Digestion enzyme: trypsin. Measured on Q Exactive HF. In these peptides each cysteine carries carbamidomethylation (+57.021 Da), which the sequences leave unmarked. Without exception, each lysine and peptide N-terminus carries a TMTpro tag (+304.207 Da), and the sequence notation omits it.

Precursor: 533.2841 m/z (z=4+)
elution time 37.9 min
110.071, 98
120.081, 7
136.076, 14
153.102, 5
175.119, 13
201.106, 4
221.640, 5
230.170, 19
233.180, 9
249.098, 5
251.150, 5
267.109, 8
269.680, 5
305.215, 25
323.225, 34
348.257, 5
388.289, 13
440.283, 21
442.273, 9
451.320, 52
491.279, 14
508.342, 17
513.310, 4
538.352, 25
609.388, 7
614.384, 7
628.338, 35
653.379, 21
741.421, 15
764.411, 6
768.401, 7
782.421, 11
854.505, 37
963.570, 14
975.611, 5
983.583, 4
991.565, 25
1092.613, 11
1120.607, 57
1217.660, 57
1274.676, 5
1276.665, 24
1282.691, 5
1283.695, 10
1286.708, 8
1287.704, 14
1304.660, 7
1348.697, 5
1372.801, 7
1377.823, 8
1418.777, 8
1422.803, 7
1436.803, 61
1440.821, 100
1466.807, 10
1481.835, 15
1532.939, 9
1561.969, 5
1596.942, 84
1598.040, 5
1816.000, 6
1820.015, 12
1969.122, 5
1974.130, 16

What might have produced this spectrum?
GEHLLHEPMEDSK
Match probability: 0.99

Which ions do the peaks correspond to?
110.071: immonium H
269.680: y2 2+
305.215: cleaved tag
451.320: y1
491.279: b2
538.352: y2
628.338: b3
653.379: y3
741.421: b4
764.411: y4-H2O
782.421: y4
854.505: b5
963.570: a6
991.565: b6
1092.613: a7
1120.607: b7
1217.660: b8
1348.697: b9

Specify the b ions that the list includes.
b2, b3, b4, b5, b6, b7, b8 and b9.

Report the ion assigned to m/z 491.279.
m/z 491.279, ion b2, the first 2 residues (GE), charge 1+.

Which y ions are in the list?
y1, y2, y3 and y4.

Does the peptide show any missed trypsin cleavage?
No site was missed.